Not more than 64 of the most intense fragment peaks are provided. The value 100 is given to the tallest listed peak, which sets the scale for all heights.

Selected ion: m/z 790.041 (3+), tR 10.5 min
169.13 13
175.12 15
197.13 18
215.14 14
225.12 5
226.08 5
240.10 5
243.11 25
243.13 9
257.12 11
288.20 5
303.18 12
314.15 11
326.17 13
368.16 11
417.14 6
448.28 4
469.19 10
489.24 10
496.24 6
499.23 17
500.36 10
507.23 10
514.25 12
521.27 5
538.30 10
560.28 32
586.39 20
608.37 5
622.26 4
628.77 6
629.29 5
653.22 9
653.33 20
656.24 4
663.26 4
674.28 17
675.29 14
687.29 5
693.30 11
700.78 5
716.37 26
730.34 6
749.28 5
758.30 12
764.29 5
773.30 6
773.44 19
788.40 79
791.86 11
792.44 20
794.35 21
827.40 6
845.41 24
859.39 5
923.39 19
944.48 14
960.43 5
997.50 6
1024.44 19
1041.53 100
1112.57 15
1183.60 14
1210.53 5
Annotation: 175.12 (y1 +R) | 303.18 (y2 +Q) | 489.24 (y4 +GE) | 560.28 (y5 +A) | 716.37 (y7 +GV) | 845.41 (y8 +E) | 944.48 (y9 +V) | 1041.53 (y10 +P) | 521.27 (y10++) | 1112.57 (y11 +A) | 1183.60 (y12 +A) | 243.11 (b2 +NQ) | 314.15 (b3 +A) | 499.23 (b5 +NA) | 827.40 (y8-H2O) | 226.08 (b2-NH3) | 656.24 (b6-NH3) | 257.12 (int. ANA) | 326.17 (int. PVE)
Peptide call: NQANAC(+71.04)QQQQAAPVEGVAGEQR
Assignment confidence: very high
Formula: C94H154N34O36S; Explained intensity: 41%; Bond coverage: 13 of 21; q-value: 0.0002; Protein match: Spectrin alpha chain, erythrocytic 1 (SPTA1, P02549); Protein's organism: Homo sapiens; Residues the ladder does not order: N1-Q2, N4-A5, C6-Q10, G16-V17, G19-E20

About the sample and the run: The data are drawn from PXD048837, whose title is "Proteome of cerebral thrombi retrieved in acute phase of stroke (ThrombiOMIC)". The sample comes from Homo sapiens. Proteomic profiling of cerebral thrombi retrieved by mechanical thrombectomy from acute ischemic stroke patients with large vessel occlusion, aimed at finding biomarkers of clinical outcome and understanding stroke physiopathology. Thrombus lysates were separated into gel portions (130-40 kDa and 40-15 kDa) and analysed by label-free LC-MS/MS; these runs are the 130-40 kDa portion of six thrombi. Experimental condition: material: cerebral thrombus; clinical group: acute ischemic stroke with large vessel occlusion; treatment: mechanical thrombectomy; extract: gel portion 130-40 kDa, in-gel tryptic digest. Proteolysis: trypsin. The measurements used Q Exactive as the mass spectrometer and HCD for fragmentation.